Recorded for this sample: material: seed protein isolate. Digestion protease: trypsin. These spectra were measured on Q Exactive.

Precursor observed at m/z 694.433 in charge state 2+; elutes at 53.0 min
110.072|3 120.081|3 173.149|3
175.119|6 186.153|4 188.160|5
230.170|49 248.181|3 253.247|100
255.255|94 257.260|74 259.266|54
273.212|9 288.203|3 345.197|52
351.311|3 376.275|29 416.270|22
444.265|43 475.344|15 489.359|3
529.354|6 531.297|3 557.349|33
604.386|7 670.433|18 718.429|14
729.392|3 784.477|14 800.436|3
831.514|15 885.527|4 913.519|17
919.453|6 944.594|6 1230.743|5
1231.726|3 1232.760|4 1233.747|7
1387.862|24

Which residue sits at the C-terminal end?
Lysine (K)

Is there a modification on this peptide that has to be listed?
Yes, namely a TMT 6/10/11-plex tag on the N-terminus and a TMT 6/10/11-plex tag on K8.

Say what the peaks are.
b1 345.197 | tag ion 230.170 | b2 444.265 | b3 557.349 | y1 376.275 | precursor 1387.862 | a2 416.270 | b4 670.433 | b6 913.519 | y2 475.344 | y5 831.514 | y4 718.429 | b5 784.477 | y3 604.386 | a3 529.354 | y6 944.594 | a6 885.527

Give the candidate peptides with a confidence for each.
(tmt)-DVILNEVK(tmt) [99%]